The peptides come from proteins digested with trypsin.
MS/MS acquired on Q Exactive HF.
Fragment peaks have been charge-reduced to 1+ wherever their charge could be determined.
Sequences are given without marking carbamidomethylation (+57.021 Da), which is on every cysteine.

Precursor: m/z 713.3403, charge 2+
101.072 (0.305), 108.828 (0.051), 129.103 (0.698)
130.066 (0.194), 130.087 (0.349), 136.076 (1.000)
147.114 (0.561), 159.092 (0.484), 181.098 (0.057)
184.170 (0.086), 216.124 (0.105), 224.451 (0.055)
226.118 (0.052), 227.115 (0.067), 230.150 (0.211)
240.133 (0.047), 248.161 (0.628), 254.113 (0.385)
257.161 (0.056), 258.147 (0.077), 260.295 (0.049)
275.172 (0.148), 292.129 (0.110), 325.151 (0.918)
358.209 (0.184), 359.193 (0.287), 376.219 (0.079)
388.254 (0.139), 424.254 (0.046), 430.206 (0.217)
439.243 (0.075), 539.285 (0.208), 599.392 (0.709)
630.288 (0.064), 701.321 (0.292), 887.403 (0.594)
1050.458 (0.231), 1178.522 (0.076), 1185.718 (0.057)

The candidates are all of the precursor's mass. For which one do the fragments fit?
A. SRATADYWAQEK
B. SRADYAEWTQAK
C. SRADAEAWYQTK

The answer is C. Number of matched b and y ions: 1 for A, 2 for B and 10 for C.

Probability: 99%
Annotated peaks: 147.114 -> y1, 248.161 -> y2, 376.219 -> y3, 539.285 -> y4, 430.206 -> b4, 630.288 -> b6, 701.321 -> b7, 887.403 -> b8, 1050.458 -> b9, 1178.522 -> b10, 129.103 -> y1-18, 130.087 -> y1-17, 230.150 -> y2-18, 358.209 -> y3-18, 359.193 -> y3-17, 227.115 -> b2-17, 292.129 -> int YQ, 101.072 -> imm(Q), 136.076 -> imm(Y), 159.092 -> imm(W)